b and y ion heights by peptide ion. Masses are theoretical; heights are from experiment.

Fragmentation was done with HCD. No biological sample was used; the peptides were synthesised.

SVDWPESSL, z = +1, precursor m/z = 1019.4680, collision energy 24
302.135 3 b3
306.166 1 y3
488.214 7 b4
532.261 100 y5
585.267 3 b5
714.309 6 b6
718.341 11 y6
801.341 7 b7
833.368 5 y7
888.373 7 b8

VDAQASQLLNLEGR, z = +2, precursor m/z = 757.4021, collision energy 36
175.119 11 y1
215.103 56 b2
232.140 42 y2
286.140 24 b3
361.183 21 y3
414.198 8 b4
474.267 18 y4
485.235 8 b5
588.310 44 y5
700.326 2 b7
701.394 57 y6
813.410 2 b8
814.478 47 y7
926.494 4 b9
942.537 30 y8
1029.569 100 y9
1100.606 84 y10
1228.664 11 y11
1282.664 2 b12
1299.702 8 y12
1414.729 4 y13

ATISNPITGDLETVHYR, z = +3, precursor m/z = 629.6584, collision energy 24
173.092 12 b2
175.119 1 y1
238.124 1 y3^2+
286.176 1 b3
287.658 1 y4^2+
338.182 3 y2
373.208 6 b4
402.704 1 y6^2+
459.246 2 y7^2+
475.241 5 y3
487.251 5 b5
516.759 1 y8^2+
545.270 4 y9^2+
574.310 2 y4
584.304 1 b6
595.794 9 y10^2+
652.336 4 y11^2+
675.357 4 y5
700.862 100 y12^2+
757.884 23 y13^2+
801.400 51 y14^2+
804.400 3 y6
856.928 1 b16^2+
857.942 22 y15^2+
908.465 1 y16^2+
917.484 2 y7
970.484 1 b10
1032.511 1 y8
1089.532 4 y9
1190.580 5 y10
1303.664 1 y11
1400.717 1 y12

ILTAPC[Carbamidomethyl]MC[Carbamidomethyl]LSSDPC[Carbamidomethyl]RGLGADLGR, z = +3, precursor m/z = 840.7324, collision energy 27
175.119 2 y1
227.175 22 b2
328.223 16 b3
345.224 12 y3
399.260 5 b4
586.304 27 y11^2+
687.333 2 y13^2+
730.849 6 y14^2+
758.416 1 y8
787.384 3 b7
787.391 3 y15^2+
867.406 7 y16^2+
932.927 8 y17^2+
1012.942 7 y18^2+
1061.469 100 y19^2+
1096.987 15 y20^2+
1147.511 41 y21^2+
1147.531 41 b10
1171.600 10 y11
1204.053 3 y22^2+

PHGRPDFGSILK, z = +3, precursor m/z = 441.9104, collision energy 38
147.113 100 y1
187.144 2 y3^2+
224.624 1 b4^2+
235.119 47 b2
260.197 40 y2
330.664 9 b6^2+
373.281 2 y3
404.198 3 b7^2+
448.242 7 b4
460.313 2 y4
476.225 32 b9^2+
517.334 5 y5
545.294 11 b5
545.306 11 y10^2+
613.836 9 y11^2+
660.321 14 b6
664.403 4 y6
864.411 13 b8
876.483 2 y8
951.443 25 b9
1064.527 2 b10

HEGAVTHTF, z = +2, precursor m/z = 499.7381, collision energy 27
166.086 45 y1
267.109 72 b2
267.134 28 y2
366.675 73 b7^2+
417.199 100 b8^2+
494.236 28 b5
595.283 48 b6
732.367 80 y7
861.410 44 y8

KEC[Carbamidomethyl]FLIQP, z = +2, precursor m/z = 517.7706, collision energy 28
116.071 100 y1
244.129 9 y2
258.145 3 b2
339.668 9 b5^2+
357.213 3 y3
396.210 5 b6^2+
418.175 3 b3
565.244 14 b4
678.328 62 b5
791.412 62 b6
919.471 39 b7

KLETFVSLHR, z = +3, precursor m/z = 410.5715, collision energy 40
156.593 9 y2^2+
175.119 70 y1
213.135 2 y3^2+
242.186 6 b2
256.651 4 y4^2+
306.185 1 y5^2+
312.178 41 y2
371.229 8 b3
425.262 24 y3
472.277 11 b4
512.294 100 y4
611.362 23 y5
619.345 10 b5
718.413 1 b6
758.431 6 y6
859.478 4 y7
988.521 2 y8

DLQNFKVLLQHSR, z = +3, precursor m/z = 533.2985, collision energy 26
175.119 2 y1
200.109 2 y3^2+
229.118 40 b2
262.151 9 y2
264.138 2 y4^2+
320.680 9 y5^2+
357.177 9 b3
373.695 1 b6^2+
377.222 6 y6^2+
399.210 27 y3
423.229 2 b7^2+
426.756 2 y7^2+
471.220 5 b4
490.804 15 y8^2+
527.268 44 y4
564.338 23 y9^2+
618.288 7 b5
621.359 74 y10^2+
640.353 29 y5
668.872 9 b11^2+
685.389 100 y11^2+
746.383 5 b6
753.437 16 y6
845.452 22 b7
852.505 10 y7
958.536 15 b8
980.600 2 y8
1071.620 4 b9